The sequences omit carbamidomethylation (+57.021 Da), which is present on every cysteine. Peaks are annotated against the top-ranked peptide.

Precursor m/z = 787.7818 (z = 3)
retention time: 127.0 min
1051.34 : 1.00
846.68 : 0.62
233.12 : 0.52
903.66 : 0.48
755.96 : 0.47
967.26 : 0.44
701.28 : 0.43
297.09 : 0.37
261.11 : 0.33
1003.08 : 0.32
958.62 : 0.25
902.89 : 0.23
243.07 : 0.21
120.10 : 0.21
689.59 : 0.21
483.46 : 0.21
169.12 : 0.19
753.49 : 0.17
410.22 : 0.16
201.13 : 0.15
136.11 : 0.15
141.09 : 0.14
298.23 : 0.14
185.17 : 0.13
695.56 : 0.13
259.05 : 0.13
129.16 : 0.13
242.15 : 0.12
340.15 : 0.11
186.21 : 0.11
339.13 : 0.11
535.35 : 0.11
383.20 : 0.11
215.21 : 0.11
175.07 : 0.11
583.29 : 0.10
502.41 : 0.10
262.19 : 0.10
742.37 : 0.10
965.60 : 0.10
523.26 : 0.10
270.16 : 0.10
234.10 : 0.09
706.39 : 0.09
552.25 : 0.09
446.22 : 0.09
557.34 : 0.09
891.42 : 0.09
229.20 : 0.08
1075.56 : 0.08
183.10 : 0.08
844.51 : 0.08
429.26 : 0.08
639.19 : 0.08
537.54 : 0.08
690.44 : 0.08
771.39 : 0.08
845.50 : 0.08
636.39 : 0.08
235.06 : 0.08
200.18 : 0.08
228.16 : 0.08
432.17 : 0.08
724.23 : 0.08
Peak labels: 120.10: Imm-F; 175.07: y1; 233.12: a2; 243.07: b2-H2O; 261.11: b2; 340.15: b3-H2O; 429.26: b4; 483.46: y8++; 557.34: b5; 583.29: y5; 689.59: y12++; 701.28: y19+++; 753.49: y13++; 846.68: y15++; 902.89: y16++; 965.60: y8; 967.26: y17++; 1051.34: y19++
Leading candidate: [+26.0157]-FSPAQLDAQALIDLLRPLTPR (highly likely, 85%)
Precursor error: +0.8 ppm
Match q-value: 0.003
Residues the ladder does not order: F1-S2, P3-A4, D7-A8, A10-D13, L14-R16, P17-P20

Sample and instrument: Organism of origin: Salmonella phage SPN3US. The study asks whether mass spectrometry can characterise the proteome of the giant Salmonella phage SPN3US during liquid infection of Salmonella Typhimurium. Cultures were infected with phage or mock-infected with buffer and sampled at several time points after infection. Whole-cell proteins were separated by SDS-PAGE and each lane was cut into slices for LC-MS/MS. Experimental condition: material: cells; medium: M9CA medium with glucose. The proteins underwent trypsin digestion. Instrument = Orbitrap Fusion Lumos. Expect fragment mass errors of up to 0.5 m/z.